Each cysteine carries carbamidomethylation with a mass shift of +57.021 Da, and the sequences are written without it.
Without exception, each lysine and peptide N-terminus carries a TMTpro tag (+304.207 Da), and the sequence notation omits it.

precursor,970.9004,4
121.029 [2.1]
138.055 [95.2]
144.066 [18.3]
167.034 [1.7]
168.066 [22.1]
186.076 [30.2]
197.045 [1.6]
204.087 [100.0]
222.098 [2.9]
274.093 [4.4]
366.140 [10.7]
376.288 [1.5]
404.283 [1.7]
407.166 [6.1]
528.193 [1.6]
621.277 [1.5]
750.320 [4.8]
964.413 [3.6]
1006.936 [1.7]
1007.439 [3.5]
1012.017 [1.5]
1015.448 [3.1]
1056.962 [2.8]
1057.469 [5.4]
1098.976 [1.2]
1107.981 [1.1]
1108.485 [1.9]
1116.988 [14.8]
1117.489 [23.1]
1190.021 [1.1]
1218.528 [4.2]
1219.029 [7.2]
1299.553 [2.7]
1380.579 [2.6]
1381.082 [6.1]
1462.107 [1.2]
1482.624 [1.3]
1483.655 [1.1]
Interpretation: VN[+1850.6926]GSCEDVDECATGGR (prob. 0.90)
Modifications: an N-glycan of composition HexNAc6Hex3Fuc1 on N2
Elemental formula: C144[13C]7H247N29[15N]2O82S2
Intensity explained: 90%
Cleavages seen: 4 of 15
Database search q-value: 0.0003
Protein: Latent-transforming growth factor beta-binding protein 4 (LTBP4, Q8N2S1)
Residues: 351-366
Measured neutral mass: 3879.572 Da
Matched peaks: 204.09 HexNAc oxonium; 138.06 HexNAc fragment oxonium; 186.08 HexNAc-H2O oxonium; 1117.49 Y1++ 13C; 168.07 HexNAc-2H2O oxonium; 144.07 HexNAc fragment oxonium; 1116.99 Y1++; 366.14 HexHexNAc oxonium; 1219.03 Y2++ 13C; 1381.08 Y4++ 13C; 750.32 y7; 1218.53 Y2++; 964.41 y9; 1015.45 Y0++; 1299.55 Y3++; 1380.58 Y4++; 404.28 b1; 528.19 Hex2HexNAc oxonium; 621.28 y6; 376.29 a1; 1190.02 Y1+Fuc++

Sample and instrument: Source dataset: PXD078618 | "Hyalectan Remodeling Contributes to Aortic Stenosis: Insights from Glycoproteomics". The sample was sourced from Homo sapiens. Experimental condition: material: aortic valve leaflet; extract: guanidine HCl extract, glycopeptide enriched (HILIC-Z); multiplexed groups: control valve, noncalcified and calcified regions of diseased valve, pooled reference. For digestion, trypsin was used. Run on Orbitrap Ascend, fragmented with HCD.